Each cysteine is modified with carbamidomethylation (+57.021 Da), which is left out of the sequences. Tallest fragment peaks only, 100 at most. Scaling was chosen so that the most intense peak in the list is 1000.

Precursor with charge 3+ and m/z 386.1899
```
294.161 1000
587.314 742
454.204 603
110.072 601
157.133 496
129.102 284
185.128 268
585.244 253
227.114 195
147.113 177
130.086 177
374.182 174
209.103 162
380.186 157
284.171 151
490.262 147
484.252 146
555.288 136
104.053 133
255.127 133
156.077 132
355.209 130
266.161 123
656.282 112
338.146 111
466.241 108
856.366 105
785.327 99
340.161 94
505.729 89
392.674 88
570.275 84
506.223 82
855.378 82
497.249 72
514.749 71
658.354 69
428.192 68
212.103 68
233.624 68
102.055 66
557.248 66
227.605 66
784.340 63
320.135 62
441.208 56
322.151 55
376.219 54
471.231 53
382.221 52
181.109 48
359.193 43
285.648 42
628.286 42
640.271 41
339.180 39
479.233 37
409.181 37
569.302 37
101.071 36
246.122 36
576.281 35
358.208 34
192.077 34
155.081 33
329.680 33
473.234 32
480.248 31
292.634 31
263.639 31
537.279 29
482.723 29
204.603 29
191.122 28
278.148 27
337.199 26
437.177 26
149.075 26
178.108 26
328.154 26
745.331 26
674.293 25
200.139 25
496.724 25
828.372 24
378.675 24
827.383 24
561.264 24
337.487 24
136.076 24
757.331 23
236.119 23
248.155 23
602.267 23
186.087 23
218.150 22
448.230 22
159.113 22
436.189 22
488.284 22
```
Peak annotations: 147.113 (y1), 284.171 (y2), 355.209 (y3), 178.108 (y3++), 484.252 (y4), 555.288 (y5), 278.148 (y5++), 479.233 (y8++), 514.749 (y9++), 471.231 (b4), 236.119 (b4++), 602.267 (b5), 505.729 (b9++), 129.102 (y1-H2O), 130.086 (y1-NH3), 266.161 (y2-H2O), 337.199 (y3-H2O), 466.241 (y4-H2O), 233.624 (y4-H2O++), 537.279 (y5-H2O), 339.180 (b3-NH3), 454.204 (b4-NH3), 227.114 (b4-H2O++), 227.605 (b4-NH3++), 585.244 (b5-NH3), 292.634 (b5-H2O++), 656.282 (b6-NH3), 328.154 (b6-H2O++), 784.340 (b7-H2O), 785.327 (b7-NH3), 392.674 (b7-H2O++), 855.378 (b8-H2O), 856.366 (b8-NH3), 428.192 (b8-H2O++), 496.724 (b9-H2O++), 101.071 (a1), 380.186 (precursor-H2O+++), 181.109 (internal AH-CO), 209.103 (internal AH), 320.135 (internal EAH-H2O), 338.146 (internal EAH), 409.181 (internal AEAH), 102.055 (Imm-E), 104.053 (Imm-M), 110.072 (Imm-H)
Possible peptides: {"QARDMAEAHK": "99%"}
Mods: none | Mass error: +2.1 ppm | Bond coverage: 8 of 9 | Source protein: 26S proteasome non-ATPase regulatory subunit 9 (PSMD9, O00233) | Position in protein: 108-117 | Taxon: Homo sapiens | Measured neutral mass: 1155.548 Da | Stretches of unproven order: R3-D4

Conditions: Derived from Homo sapiens. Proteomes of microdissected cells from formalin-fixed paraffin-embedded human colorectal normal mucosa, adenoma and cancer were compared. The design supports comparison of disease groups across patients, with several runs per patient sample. Conditions of this sample: material: colorectal tissue, microdissected cells (FFPE); clinical group: adenoma. The peptides result from digestion with trypsin. Fragmentation | HCD.